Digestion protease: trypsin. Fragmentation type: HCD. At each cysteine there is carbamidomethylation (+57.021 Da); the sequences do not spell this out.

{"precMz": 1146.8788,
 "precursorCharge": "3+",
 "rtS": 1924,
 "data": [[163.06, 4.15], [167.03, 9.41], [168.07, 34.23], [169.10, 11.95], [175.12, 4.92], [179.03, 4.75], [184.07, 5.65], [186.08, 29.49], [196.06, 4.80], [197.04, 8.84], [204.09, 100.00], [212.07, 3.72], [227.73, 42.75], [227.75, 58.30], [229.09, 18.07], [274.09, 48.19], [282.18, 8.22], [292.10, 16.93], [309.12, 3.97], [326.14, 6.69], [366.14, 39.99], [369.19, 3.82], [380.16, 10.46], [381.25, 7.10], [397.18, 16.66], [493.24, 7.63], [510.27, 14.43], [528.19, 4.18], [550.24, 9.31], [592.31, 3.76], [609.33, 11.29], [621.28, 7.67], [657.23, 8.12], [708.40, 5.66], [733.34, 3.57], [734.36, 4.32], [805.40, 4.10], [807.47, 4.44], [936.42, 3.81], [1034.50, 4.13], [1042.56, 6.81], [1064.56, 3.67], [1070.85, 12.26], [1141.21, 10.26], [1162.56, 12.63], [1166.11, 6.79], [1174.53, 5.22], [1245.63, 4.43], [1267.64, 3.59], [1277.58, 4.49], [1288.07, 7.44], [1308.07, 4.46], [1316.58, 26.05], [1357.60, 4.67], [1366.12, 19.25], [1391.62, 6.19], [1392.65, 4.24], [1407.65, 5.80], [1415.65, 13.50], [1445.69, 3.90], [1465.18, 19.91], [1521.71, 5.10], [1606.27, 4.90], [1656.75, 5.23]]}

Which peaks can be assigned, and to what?
y1 +R 175.12, y4 +SCQ 550.24, y5 +A 621.28, y6 +L 734.36, y7 +A 805.40, y9 +TQ 1034.50, y11 +GA 1162.56, y12 +D 1277.58, y13 +N 1391.62, y15 +HQ 1656.75, y23(2+) 1288.07, y24(2+) +G 1316.58, y25(2+) +V 1366.12, y26(2+) +V 1415.65, y27(2+) +V 1465.18, y28(2+) +I 1521.71, y30(3+) +PA 1070.85, b2 +NN 229.09, b3 +P 326.14, b4 +A 397.18, b5 +I 510.27, b6 +V 609.33, b7 +V 708.40, b8 +V 807.47, y24-17(2+) 1308.07, y25-17(2+) 1357.60, b2-17 212.07, b3-17 309.12, b4-17 380.16, b5-17 493.24, b6-17 592.31, a4 369.19, precursor-17(3+) 1141.21, PAI internal 282.18, PAIV internal 381.25

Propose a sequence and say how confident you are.
NNPAIVVVGNNGQINYDHQNDGATQALASCQR, 0.99